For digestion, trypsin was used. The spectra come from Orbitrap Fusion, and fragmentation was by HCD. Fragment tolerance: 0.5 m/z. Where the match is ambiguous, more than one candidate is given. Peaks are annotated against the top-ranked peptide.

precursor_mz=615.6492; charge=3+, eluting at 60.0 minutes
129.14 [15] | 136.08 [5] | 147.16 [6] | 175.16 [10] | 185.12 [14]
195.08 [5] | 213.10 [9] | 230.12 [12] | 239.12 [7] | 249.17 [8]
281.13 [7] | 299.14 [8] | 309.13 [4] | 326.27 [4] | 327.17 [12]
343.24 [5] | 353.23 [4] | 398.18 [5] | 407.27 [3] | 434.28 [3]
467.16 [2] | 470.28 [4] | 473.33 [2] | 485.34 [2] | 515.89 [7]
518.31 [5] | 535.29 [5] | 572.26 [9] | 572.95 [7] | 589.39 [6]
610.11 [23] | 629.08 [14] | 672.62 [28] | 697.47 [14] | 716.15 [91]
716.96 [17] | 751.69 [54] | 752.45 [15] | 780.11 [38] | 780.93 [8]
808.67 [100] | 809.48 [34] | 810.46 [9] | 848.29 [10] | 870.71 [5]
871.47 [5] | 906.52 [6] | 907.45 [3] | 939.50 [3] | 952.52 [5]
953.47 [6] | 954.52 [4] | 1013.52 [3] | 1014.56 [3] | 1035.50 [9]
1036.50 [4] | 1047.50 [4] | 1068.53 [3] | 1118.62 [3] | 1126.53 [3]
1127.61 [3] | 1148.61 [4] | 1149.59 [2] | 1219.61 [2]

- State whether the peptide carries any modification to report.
  None.

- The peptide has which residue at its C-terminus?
  Lysine (K)

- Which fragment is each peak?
  y1-H2O 129.14 | y1 147.16 | b3-NH3 326.27 | b3 343.24 | y3 407.27 | b9^2 470.28 | y4 535.29 | b7 697.47 | y13^2 751.69 | y7 906.52 | y7 isotope 907.45 | b9 939.50 | y8 1035.50 | y8 isotope 1036.50 | b10 1068.53 | y9 1148.61 | y9 isotope 1149.59 | y10 1219.61

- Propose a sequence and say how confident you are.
  1) KVDPDAALEELEKMEK (secure)

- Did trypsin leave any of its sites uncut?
  2 found, after K1 and K13.

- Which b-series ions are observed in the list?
  b3, b7, b9 and b10.

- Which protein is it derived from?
  U3 small nucleolar RNA-associated protein 14 homolog A (Utp14a, Q640M1), residues 273 to 288.